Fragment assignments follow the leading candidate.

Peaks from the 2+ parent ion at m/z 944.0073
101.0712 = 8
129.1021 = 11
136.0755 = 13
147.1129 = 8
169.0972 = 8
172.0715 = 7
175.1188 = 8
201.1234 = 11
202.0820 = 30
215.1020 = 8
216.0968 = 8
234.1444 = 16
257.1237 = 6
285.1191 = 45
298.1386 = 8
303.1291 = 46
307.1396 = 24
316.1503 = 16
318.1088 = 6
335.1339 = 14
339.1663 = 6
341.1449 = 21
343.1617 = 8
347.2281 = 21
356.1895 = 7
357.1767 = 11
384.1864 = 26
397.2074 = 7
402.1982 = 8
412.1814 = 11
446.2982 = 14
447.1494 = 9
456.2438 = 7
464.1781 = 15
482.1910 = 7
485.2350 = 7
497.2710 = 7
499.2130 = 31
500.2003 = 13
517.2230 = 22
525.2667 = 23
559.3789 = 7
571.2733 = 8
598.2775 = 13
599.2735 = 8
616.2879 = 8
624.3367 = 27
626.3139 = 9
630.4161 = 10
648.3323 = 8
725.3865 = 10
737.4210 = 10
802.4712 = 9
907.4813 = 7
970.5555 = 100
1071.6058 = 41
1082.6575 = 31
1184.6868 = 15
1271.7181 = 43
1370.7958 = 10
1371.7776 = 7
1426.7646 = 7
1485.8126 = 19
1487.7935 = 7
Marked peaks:
129.1021: y1-H2O
147.1129: y1
169.0972: internal PA
201.1234: internal TV
202.0820: b2
215.1020: internal VD
216.0968: internal NT
234.1444: y2
285.1191: b3-H2O
298.1386: internal TVD-H2O
303.1291: b3
316.1503: internal TVD
341.1449: internal PAGD
347.2281: y3
357.1767: internal GDAL
384.1864: b4-H2O
402.1982: b4
412.1814: internal PAGDA
446.2982: y4
499.2130: b5-H2O
500.2003: b5-NH3
517.2230: b5
525.2667: internal PAGDAL
559.3789: y5
598.2775: b6-H2O
599.2735: b6-NH3
616.2879: b6
630.4161: y6
802.4712: y8
970.5555: y10
1071.6058: y11
1184.6868: y12
1271.7181: y13
1370.7958: y14
1485.8126: y15
Peptide call: SNTVDVSLTPAGDALVLSK
Probability: 0.99
Chemical formula: C81H139N21O30; Explained intensity: 70%; Bond coverage: 15 of 18; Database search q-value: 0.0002; Measured neutral mass: 1886.000 Da; Residues whose order the peaks leave open: S1-N2, P10-A11, G12-D13

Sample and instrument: Organism(s): Chlorella vulgaris. Sample details: material: whole cells; treatment: spark discharge; extract: pellet; time: directly processed. Digestion enzyme: trypsin. Recorded with HCD fragmentation (instrument: Q Exactive).